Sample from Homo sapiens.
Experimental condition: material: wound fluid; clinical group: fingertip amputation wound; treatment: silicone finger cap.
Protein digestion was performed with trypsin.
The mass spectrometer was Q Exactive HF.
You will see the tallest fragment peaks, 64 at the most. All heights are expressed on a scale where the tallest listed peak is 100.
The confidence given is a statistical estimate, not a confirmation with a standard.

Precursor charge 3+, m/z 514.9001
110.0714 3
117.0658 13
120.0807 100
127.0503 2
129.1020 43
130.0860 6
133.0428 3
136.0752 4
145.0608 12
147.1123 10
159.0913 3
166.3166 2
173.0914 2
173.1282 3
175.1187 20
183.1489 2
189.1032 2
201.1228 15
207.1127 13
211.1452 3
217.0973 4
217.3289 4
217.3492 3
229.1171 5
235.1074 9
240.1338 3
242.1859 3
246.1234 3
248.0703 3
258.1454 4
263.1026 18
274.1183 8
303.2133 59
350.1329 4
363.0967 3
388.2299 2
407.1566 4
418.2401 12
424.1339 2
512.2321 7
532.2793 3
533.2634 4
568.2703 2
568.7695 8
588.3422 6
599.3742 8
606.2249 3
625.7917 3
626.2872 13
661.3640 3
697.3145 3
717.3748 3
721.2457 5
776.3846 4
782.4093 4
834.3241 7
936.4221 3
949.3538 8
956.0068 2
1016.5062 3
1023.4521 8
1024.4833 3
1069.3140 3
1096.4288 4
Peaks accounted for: 175.1187: y1, 303.2133: y2, 418.2401: y3, 533.2634: y4, 661.3640: y5, 776.3846: y6, 936.4221: y7, 1023.4521: y8, 512.2321: y8 2+, 568.7695: y9 2+, 626.2872: y10 2+, 145.0608: b2, 407.1566: b4, 127.0503: b2-H2O, 274.1183: b3-H2O, 117.0658: a2, 173.1282: int IS-CO, 201.1228: int IS, 207.1127: int SF-CO, 217.0973: int SF-H2O, 229.1171: int DI, 235.1074: int SF, 248.0703: int SC(cam), 263.1026: int FD, 350.1329: int SFD, 363.0967: int SC(cam)D, 120.0807: imm F, 133.0428: imm C(cam)
Best candidate: GSFDISC(cam)DKDN(deam)KR (prob. 0.99)
PTMs: carbamidomethylation on C7 and deamidation on N11 | Mass error: +0.3 ppm | Intensity explained: 67% | Bond coverage: 11 of 12 | From protein: Cathelicidin antimicrobial peptide (CAMP, P49913) | Position in protein: 119-131 | Organism: Homo sapiens | Observed mass: 1541.678 Da | Order taken from the database: G1-S2